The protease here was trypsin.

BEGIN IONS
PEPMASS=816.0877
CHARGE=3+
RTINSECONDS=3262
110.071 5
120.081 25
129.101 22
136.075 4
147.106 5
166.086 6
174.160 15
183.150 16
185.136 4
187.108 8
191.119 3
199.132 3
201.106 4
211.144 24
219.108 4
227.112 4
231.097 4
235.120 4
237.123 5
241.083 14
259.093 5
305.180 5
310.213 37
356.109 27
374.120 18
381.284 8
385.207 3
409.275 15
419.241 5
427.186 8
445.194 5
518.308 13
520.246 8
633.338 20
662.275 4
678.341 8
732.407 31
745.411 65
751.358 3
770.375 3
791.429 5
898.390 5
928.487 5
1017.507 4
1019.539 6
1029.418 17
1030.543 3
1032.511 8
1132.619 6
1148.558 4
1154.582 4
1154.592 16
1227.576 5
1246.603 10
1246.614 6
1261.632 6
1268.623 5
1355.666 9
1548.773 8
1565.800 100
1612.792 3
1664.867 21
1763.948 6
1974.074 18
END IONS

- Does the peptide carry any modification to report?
  No, none.

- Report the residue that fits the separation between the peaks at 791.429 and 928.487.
  The spacing comes out at 137.058. That corresponds to histidine (H), residue mass 137.059.

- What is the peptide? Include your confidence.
  EEDVPLVVPISNPEHLEMIGTK
Confidence in the match: secure, 99%

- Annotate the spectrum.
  [(110.071, "imm. H"), (129.101, "y1-H2O+"), (231.097, "a2+"), (241.083, "b2-H2O+"), (259.093, "b2+"), (305.180, "y3+"), (310.213, "int. VPL"), (356.109, "b3-H2O+"), (374.120, "b3+"), (678.341, "y6+"), (791.429, "y7+"), (928.487, "y8+"), (1154.592, "y10+"), (1268.623, "y11+"), (1355.666, "y12+"), (1548.773, "y14-NH3+"), (1565.800, "y14+"), (1664.867, "y15+"), (1763.948, "y16+"), (1974.074, "y18+")]

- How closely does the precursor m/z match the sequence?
  The computed m/z is 816.0893; the error is therefore -2.0 ppm.

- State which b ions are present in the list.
  b2 and b3.